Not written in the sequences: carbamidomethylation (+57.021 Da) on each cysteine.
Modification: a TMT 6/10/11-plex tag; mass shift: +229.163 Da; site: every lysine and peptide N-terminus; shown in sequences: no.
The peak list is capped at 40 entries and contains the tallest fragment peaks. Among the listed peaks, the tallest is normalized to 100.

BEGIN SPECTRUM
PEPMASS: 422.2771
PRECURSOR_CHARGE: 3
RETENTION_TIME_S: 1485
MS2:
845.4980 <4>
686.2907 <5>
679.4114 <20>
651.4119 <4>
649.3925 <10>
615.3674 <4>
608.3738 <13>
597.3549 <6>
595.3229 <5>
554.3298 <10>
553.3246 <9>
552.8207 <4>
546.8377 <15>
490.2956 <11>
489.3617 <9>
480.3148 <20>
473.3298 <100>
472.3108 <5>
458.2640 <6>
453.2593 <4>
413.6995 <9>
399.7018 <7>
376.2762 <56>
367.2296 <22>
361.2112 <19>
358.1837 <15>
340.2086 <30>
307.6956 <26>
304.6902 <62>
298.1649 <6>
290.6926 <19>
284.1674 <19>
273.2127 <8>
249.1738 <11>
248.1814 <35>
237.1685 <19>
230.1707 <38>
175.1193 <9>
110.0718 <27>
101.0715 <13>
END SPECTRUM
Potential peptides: {"HLQALPK": 0.99}
Modified residues: only the fixed ones | Monoisotopic mass: 1263.8069 Da | Precursor error: +2.0 ppm | Share of listed intensity explained: 59% | Bond coverage: 6 of 6 | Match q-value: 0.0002 | Observed mass: 1263.809 Da
Marked peaks:
imm Q	101.07
imm H	110.07
tag ion	230.17
y2^2+	237.17
b3^2+	304.69
b4^2+	340.21
b1	367.23
y1	376.28
y2	473.33
b2	480.31
b3	608.37
a4	651.41
b4	679.41

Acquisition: Species sampled: Rattus norvegicus. Protease for the digest: trypsin. MS/MS on Q Exactive HF, fragmentation by HCD.